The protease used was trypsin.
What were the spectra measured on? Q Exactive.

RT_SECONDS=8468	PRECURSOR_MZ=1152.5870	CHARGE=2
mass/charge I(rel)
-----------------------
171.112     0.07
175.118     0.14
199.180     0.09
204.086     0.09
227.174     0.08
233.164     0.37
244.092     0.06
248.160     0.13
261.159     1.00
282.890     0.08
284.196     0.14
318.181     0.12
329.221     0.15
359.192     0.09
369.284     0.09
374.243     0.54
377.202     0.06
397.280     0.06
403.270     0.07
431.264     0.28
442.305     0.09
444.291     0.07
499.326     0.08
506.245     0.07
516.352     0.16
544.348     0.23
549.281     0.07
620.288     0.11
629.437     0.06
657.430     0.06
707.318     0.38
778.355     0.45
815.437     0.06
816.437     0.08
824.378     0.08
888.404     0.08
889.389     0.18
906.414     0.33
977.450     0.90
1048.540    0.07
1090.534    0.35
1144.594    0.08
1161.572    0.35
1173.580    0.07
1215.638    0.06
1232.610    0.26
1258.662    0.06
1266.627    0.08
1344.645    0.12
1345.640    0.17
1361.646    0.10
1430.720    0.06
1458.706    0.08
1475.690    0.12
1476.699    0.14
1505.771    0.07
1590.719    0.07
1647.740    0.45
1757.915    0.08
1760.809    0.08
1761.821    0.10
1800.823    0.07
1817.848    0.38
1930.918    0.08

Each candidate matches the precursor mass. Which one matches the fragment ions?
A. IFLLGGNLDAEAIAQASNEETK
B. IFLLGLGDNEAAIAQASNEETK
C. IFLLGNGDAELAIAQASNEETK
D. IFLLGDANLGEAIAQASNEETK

Pick B, IFLLGLGDNEAAIAQASNEETK. Matched b and y ions: 18 for A, 23 for B, 16 for C and 16 for D.

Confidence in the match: 0.99
Assigned peaks:
261.159	b_2+
977.450	y_9+
374.243	b_3+
778.355	y_7+
1647.740	y_16+
1817.848	y_18+
707.318	y_6+
233.164	a_2+
1090.534	y_10+
1161.572	y_11+
906.414	y_8+
431.264	FLLG internal
1232.610	y_12+
544.348	b_5+
889.389	y_8-NH3+
516.352	a_5+
1476.699	y_14+ isotope
284.196	LLG internal
248.160	y_2+
1475.690	y_14+
620.288	y_5+
1761.821	y_17+ isotope
1361.646	y_13+
199.180	LL-CO internal
359.192	y_3-H2O+
1930.918	y_19+
1760.809	y_17+
888.404	y_8-H2O+
824.378	y_16++
227.174	LL internal
1590.719	y_15+
1800.823	y_18-NH3+
171.112	LG internal
506.245	y_4+
657.430	b_6+
377.202	y_3+
629.437	a_6+
397.280	LLGL internal
244.092	NE internal